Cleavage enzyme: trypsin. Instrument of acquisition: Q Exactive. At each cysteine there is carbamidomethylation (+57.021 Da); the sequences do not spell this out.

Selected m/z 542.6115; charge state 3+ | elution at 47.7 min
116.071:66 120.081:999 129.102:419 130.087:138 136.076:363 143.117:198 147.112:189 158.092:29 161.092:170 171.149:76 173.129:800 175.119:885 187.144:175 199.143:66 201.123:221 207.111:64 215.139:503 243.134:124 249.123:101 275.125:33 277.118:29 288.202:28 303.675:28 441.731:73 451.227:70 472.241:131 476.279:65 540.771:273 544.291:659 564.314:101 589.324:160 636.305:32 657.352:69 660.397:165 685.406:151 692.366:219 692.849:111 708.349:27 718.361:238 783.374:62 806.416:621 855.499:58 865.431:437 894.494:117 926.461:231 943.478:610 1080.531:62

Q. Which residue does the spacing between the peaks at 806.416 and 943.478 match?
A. The two peaks differ by 137.062; this matches histidine (H), residue mass 137.059.

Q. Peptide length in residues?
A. Residue count: 13.

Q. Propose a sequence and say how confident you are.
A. LEFGVHHNQIFER [confident]

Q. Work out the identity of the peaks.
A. F immonium 120.081, y1-NH3 158.092, y1 175.119, a2 215.139, b2 243.134, internal-EF-CO 249.123, internal-HH 275.125, internal-EF 277.118, y3 451.227, y7²⁺ 472.241, y8²⁺ 540.771, y4 564.314, y6 806.416, y7 943.478, y8 1080.531

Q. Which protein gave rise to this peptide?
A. Trafficking protein particle complex II-specific subunit 130 homolog (TRS130, F4K0C4), residues 967 to 979 (shared; other genes: 2).

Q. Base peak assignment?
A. Assignment for m/z 120.081: F immonium, i.e. the immonium ion of phenylalanine.

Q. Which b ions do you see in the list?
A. b2.

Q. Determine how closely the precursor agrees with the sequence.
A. Error +1.0 ppm vs. calculated m/z 542.6110.